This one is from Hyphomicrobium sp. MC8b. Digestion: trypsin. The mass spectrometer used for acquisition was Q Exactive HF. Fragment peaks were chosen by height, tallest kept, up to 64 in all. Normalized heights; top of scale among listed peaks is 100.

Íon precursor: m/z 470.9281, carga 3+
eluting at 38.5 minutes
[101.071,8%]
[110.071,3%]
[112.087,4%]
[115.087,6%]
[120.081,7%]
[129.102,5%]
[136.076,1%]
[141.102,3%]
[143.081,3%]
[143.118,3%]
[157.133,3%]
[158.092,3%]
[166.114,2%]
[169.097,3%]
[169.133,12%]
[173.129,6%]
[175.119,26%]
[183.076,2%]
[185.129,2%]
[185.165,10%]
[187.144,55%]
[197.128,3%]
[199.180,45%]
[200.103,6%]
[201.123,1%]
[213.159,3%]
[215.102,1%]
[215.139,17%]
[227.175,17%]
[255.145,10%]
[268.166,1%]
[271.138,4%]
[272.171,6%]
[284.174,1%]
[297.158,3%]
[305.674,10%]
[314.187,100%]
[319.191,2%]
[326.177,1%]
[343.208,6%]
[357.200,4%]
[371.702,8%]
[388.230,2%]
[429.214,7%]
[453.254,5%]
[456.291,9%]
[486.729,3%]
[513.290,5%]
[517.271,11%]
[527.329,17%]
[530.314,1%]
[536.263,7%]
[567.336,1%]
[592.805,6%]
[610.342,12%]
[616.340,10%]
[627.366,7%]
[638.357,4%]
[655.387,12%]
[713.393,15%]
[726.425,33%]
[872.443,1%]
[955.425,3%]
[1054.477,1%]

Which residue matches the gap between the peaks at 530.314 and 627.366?
For a gap of 97.052, the match is proline (P), with residue mass 97.053.

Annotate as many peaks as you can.
101.071 [immonium Q], 112.087 [immonium R-NH3], 141.102 [int(PA-CO)], 158.092 [y1-NH3], 166.114 [y2++], 169.097 [int(PA)], 175.119 [y1], 185.165 [int(IV-CO)], 199.180 [a2], 200.103 [int(AQ)], 213.159 [int(IV)], 215.102 [int(VD)], 227.175 [b2], 297.158 [int(PAQ)], 305.674 [y5-NH3++], 314.187 [y5++], 371.702 [y6++], 429.214 [y7++], 453.254 [int(PAQR)], 486.729 [y8++], 513.290 [y4-NH3], 530.314 [y4], 536.263 [y9++], 592.805 [y10++], 610.342 [y5-NH3], 627.366 [y5], 955.425 [y8-NH3]

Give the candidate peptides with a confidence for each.
ILIVDDDPAQRR
Estimated probability: 99%

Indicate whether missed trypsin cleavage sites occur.
The enzyme failed to cut after R11, giving a count of 1.

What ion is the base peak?
m/z 314.187 represents y5++, namely the last 5 residues (PAQRR), charge 2+.

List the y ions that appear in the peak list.
y1, y2, y4, y5, y6, y7, y8, y9 and y10.

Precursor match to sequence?
m/z (calc) = 470.9282; error = -0.1 ppm.